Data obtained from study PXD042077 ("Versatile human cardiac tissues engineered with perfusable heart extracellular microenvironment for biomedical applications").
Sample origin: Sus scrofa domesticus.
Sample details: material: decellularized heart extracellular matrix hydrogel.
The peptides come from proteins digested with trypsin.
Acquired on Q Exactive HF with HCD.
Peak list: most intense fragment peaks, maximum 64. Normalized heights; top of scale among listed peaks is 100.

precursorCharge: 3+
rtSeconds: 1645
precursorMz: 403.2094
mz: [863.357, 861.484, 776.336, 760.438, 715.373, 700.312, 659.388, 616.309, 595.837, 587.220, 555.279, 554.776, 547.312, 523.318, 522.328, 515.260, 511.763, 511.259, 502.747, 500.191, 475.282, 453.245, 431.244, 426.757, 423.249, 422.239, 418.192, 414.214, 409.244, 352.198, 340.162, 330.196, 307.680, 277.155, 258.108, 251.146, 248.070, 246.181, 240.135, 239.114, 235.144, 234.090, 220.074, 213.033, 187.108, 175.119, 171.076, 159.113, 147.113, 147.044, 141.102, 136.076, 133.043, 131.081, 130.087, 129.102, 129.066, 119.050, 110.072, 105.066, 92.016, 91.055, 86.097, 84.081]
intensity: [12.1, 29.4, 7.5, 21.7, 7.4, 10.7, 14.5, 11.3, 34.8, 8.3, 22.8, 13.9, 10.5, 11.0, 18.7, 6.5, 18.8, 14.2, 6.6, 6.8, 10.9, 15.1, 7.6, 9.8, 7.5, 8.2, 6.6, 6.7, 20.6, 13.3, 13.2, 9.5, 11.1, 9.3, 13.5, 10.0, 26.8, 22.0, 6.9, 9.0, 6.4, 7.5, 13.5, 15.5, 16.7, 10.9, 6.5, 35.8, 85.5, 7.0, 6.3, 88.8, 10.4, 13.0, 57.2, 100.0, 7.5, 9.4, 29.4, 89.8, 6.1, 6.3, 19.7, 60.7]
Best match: VSC[Carbamidomethyl]TTHLYVK 99%
Formula: C53H86N14O16S
Calculated monoisotopic mass: 1206.6067 Da
Intensity explained: 66%
Neutral mass: 1206.606 Da
Order taken from the database: none
Annotation: y1-H2O at 129.102; Y immonium at 136.076; y1 at 147.113; K-NH3 immonium at 84.081; y1-NH3 at 130.087; a2 at 159.113; y7 at 861.484; H immonium at 110.072; internal SC[Carbamidomethyl] at 248.070; y2 at 246.181; y6 at 760.438; y3 at 409.244; L/I immonium at 86.097; y4 at 522.328; b2 at 187.108; internal TTHL at 453.245; y5 at 659.388; y8^2+ at 511.259; y9^2+ at 554.776; internal SC[Carbamidomethyl]-CO at 220.074; internal THL at 352.198; internal TTH at 340.162; C(cam) immonium at 133.043; y5^2+ at 330.196; internal LY at 277.155; internal TH at 239.114; y7-H2O^2+ at 422.239; y7^2+ at 431.244; internal C[Carbamidomethyl]TTH at 500.191; internal HLY at 414.214; y8-NH3^2+ at 502.747; internal THLY at 515.260